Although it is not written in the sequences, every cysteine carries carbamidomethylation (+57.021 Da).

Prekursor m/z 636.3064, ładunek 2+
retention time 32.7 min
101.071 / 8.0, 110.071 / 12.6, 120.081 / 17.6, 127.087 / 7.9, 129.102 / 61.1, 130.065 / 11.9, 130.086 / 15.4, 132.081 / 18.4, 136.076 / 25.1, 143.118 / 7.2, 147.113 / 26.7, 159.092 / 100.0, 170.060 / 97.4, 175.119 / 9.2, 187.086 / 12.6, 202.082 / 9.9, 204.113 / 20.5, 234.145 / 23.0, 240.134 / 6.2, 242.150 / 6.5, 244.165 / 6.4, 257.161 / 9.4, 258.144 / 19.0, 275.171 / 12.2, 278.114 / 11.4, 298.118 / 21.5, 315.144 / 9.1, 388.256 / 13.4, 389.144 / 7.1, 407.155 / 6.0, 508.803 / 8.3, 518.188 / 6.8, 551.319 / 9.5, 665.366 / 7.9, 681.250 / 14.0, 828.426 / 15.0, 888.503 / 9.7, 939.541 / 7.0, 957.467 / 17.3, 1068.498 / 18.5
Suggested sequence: WQEYNYLQK [secure]
Modified residues: none
Chemical formula: C60H82N14O17
Theoretical neutral mass: 1270.5982 Da
Precursor error: +0.0 ppm
Intensity explained: 58%
Bonds covered: 7 of 8
Organism: Homo sapiens
Measured neutral mass: 1270.598 Da
Labelled peaks: Imm-Q at 101.071, y1-H2O at 129.102, y1-NH3 at 130.086, Imm-Y at 136.076, y1 at 147.113, Imm-W at 159.092, internal LQ at 242.150, y2-H2O at 257.161, y2-NH3 at 258.144, y2 at 275.171, internal YN at 278.114, b2-NH3 at 298.118, b2 at 315.144, y3 at 388.256, internal EYN-H2O at 389.144, internal EYN at 407.155, y4 at 551.319, y5 at 665.366, y6 at 828.426, y7 at 957.467, y8-NH3 at 1068.498

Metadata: Derived from Homo sapiens. Sample conditions: run type: fraction series; strain: HCCLM3; material: cells; health: hepatocellular carcinoma; method: Q Exactive, data-dependent LC-MS/MS. Peptide fragmentation: HCD.